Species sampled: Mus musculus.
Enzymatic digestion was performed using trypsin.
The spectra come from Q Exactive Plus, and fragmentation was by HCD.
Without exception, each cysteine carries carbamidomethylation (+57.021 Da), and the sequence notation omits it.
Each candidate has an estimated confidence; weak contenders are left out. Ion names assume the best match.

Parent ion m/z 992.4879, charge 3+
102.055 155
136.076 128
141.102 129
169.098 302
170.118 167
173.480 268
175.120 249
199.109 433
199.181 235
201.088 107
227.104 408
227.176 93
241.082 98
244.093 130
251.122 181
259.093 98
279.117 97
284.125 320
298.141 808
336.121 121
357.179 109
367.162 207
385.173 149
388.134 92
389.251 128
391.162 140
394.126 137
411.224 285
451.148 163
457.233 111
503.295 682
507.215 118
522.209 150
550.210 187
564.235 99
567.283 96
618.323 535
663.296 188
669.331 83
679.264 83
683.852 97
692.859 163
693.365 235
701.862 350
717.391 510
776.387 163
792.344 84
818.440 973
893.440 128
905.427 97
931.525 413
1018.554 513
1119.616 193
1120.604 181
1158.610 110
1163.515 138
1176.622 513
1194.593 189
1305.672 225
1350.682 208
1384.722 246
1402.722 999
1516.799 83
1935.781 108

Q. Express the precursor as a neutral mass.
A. 2974.442 Da, calculated as (m/z − 1.00728) × 3.

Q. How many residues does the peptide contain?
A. Number of residues: 26.

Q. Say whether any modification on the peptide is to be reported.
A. Yes, the peptide carries hydroxyisobutyrylation on K25.

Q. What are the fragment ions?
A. 175.12 (y1); 389.25 (y2); 503.30 (y3); 618.32 (y4); 717.39 (y5); 818.44 (y6); 931.53 (y7); 1018.55 (y8); 1119.62 (y9); 1176.62 (y10); 1305.67 (y11); 1402.72 (y12); 701.86 (y12^2); 227.18 (b2); 457.23 (b4); 776.39 (b7); 905.43 (b8); 1163.52 (b10); 1158.61 (y10-H2O); 1384.72 (y12-H2O); 692.86 (y12-H2O^2); 199.18 (a2); 141.10 (int. PA-CO); 169.10 (int. PA); 199.11 (int. EP-CO); 201.09 (int. AE); 227.10 (int. EP); 241.08 (int. EE-H2O); 259.09 (int. EE); 284.13 (int. PEG); 298.14 (int. EPA); 336.12 (int. DYG); 385.17 (int. PEGT); 388.13 (int. EEE); 394.13 (int. DDY); 411.22 (int. PAEL); 451.15 (int. DDYG); 102.06 (E immonium); 136.08 (Y immonium); 693.37 (y12-H2O^2 isotope)

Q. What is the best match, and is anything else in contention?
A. {"LIDDYGVEEEPAELPEGTSLTVDNK(+86.04)R": 0.90}